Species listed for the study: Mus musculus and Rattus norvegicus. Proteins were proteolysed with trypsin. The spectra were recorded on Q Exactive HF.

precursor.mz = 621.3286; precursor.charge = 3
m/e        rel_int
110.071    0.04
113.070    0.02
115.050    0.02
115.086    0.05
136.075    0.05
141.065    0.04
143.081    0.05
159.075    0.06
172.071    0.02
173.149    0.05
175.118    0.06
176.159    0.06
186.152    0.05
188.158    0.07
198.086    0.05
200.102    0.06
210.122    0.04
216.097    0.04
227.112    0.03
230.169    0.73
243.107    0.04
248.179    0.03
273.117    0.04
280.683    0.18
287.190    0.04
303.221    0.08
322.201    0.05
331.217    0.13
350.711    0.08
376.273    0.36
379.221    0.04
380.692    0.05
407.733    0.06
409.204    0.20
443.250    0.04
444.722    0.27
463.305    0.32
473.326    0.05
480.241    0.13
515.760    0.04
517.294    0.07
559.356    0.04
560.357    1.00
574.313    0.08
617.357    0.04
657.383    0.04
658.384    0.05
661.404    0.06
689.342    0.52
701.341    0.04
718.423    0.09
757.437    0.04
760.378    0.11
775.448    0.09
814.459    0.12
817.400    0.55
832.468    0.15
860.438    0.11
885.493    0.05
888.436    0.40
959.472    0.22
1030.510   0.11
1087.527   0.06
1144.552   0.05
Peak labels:
| m/z | ion |
|---|---|
| 376.273 | y_1 |
| 463.305 | y_2 |
| 560.357 | y_3 |
| 280.683 | y_3++ |
| 661.404 | y_4 |
| 718.423 | y_5 |
| 775.448 | y_6 |
| 832.468 | y_7 |
| 331.217 | b_1 |
| 517.294 | b_2 |
| 574.313 | b_3 |
| 689.342 | b_4 |
| 760.378 | b_5 |
| 817.400 | b_6 |
| 888.436 | b_7 |
| 959.472 | b_8 |
| 1030.510 | b_9 |
| 1087.527 | b_10 |
| 1144.552 | b_11 |
| 322.201 | y_4-H2O++ |
| 350.711 | y_5-H2O++ |
| 757.437 | y_6-H2O |
| 379.221 | y_6-H2O++ |
| 814.459 | y_7-H2O |
| 407.733 | y_7-H2O++ |
| 885.493 | y_8-H2O |
| 443.250 | y_8-H2O++ |
| 303.221 | a_1 |
| 860.438 | a_7 |
| 115.050 | int(GG) |
| 115.086 | int(AA-CO) |
| 141.065 | int(GT-H2O) |
| 143.081 | int(AA) |
| 159.075 | int(GT) |
| 172.071 | int(GGG) |
| 198.086 | int(GGT-H2O) |
| 200.102 | int(AGA) |
| 216.097 | int(GGT) |
| 243.107 | int(AGGG) |
| 273.117 | int(GGGT) |
| 230.169 | cleaved tag |
Putative IDs: {"(tmt)-TWGDAGAAAGGGTPSK(tmt)": "99%"}
Elemental formula: C75[13C]8H130N20[15N]2O26; Cleavages seen: 15 of 15; Protein's organism: Rattus norvegicus; Precursor neutral mass: 1860.964 Da; Stretches of unproven order: none